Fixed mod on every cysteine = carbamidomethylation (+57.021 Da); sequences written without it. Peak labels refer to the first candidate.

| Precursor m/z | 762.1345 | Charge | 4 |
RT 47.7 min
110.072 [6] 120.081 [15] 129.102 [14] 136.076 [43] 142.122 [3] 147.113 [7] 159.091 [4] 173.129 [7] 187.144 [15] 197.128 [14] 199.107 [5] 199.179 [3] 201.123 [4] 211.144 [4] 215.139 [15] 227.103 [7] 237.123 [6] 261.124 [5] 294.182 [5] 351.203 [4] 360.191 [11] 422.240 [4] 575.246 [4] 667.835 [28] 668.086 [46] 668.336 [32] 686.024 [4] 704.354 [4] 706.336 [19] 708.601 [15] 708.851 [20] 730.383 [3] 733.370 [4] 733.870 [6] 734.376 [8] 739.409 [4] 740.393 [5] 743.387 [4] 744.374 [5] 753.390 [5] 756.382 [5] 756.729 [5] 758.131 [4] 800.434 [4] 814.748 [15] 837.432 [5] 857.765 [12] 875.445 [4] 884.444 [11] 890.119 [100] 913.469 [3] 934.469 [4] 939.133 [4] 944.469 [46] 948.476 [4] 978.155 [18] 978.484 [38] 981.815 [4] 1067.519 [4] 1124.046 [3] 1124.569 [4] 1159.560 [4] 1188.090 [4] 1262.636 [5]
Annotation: 120.081: immonium F; 129.102: y1-H2O; 136.076: immonium Y; 147.113: y1; 173.129: SL-CO internal; 187.144: a2; 197.128: b2-H2O; 199.107: PE-CO internal; 201.123: SL internal; 215.139: b2; 227.103: PE internal; 261.124: YP internal; 294.182: y2; 351.203: y3; 360.191: b3-H2O; 422.240: y4; 667.835: y23 4+; 668.086: y23 4+ isotope; 668.336: y23 4+ 2nd isotope; 708.601: y24 4+; 708.851: y24 4+ isotope; 814.748: y21 3+; 857.765: y22 3+; 875.445: b22 3+; 890.119: y23 3+; 944.469: y24 3+; 978.155: y25 3+; 978.484: y25 3+ isotope; 1124.046: b19-H2O 2+
Candidate: ITYPEGAMQRPEQYERDSLFVLAGFK, 90%
Modifications: none
Chemical formula: C138H209N35O41S
Calculated mass: 3044.5066 Da
Precursor mass error: +0.8 ppm
Share of listed intensity explained: 76%
Cleavages seen: 9 of 25
Order not fixed by the main ion series: G6-L22

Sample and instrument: The sample: run type: standard. These are HCD spectra. Origin: chemical peptide synthesis.